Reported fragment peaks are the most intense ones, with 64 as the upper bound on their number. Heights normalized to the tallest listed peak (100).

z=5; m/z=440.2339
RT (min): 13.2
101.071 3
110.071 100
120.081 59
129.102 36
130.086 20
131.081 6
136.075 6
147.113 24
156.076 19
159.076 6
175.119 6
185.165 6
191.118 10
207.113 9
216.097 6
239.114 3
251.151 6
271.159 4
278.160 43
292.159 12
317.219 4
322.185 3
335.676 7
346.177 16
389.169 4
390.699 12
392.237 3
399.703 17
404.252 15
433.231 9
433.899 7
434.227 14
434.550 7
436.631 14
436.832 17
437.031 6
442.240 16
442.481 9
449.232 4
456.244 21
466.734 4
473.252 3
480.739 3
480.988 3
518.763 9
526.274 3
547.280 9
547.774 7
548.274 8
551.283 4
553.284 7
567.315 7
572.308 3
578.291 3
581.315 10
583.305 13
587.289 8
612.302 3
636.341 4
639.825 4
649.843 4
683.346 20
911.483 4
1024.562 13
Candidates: {"AFRAHSQLIHHQETHSGLK": "99%"}
Mods: none
Molecular formula: C96H149N33O27
Error: +1.4 ppm
Share of listed intensity explained: 64%
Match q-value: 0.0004
Interpreted peaks:
147.113,y(1)
317.219,y(3)
404.252,y(4)
271.159,y(5)^2+
518.763,y(9)^2+
346.177,y(9)^3+
587.289,y(10)^2+
583.305,b(5)
292.159,b(5)^2+
335.676,b(6)^2+
399.703,b(7)^2+
911.483,b(8)
456.244,b(8)^2+
1024.562,b(9)
581.315,b(10)^2+
649.843,b(11)^2+
129.102,y(1)-H2O
130.086,y(1)-NH3
578.291,y(10)-H2O^2+
390.699,b(7)-H2O^2+
572.308,b(10)-H2O^2+
191.118,a(2)
436.631,precursor-H2O^5+
436.832,precursor-NH3^5+
216.097,SQ internal
239.114,TH internal
251.151,IH internal
101.071,immonium Q
110.071,immonium H
120.081,immonium F
437.031,precursor-NH3^5+ isotope

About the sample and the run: The sample: run type: standard; material: synthetic tryptic peptide pool. Mass spectrometer Orbitrap Fusion ETD, fragmentation HCD. The sample consists of synthetic peptides.